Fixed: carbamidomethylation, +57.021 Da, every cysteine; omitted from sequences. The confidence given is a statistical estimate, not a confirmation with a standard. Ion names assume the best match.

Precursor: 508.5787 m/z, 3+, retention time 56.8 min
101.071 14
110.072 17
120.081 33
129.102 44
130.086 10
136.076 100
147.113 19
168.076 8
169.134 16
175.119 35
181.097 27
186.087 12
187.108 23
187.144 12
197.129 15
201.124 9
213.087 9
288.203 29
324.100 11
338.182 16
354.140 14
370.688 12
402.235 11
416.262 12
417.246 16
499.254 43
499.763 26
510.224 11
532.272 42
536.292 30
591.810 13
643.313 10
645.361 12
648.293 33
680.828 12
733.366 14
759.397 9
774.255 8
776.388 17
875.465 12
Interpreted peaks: imm(Y) 136.076, y1+ 175.119, b2+ 324.100, y10++ 536.292, y11-H2O++ 591.810, y6+ 648.293, y12++ 680.828, y7+ 776.388
Shortlist:
* YCEPVVKGEASER - confident, 99%
Mods: only the fixed ones
Theoretical neutral mass: 1522.7086 Da
Error: +3.7 ppm
Cleavages seen: 6 of 12
Protein match: Origin recognition complex subunit 5 (ORC5, O43913)
Species: Homo sapiens
Order not fixed by the main ion series: P4-V6, G8-E12

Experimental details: Species of origin: Homo sapiens. Sample conditions: strain: primary erythroid progenitor (CFU-E) cells; material: whole cell lysate; clinical group: healthy donor; treatment: unstimulated, growth factor deprived; method: label-free LC-MS/MS, Q Exactive. Digestion: trypsin. The technique used to fragment the peptides was HCD.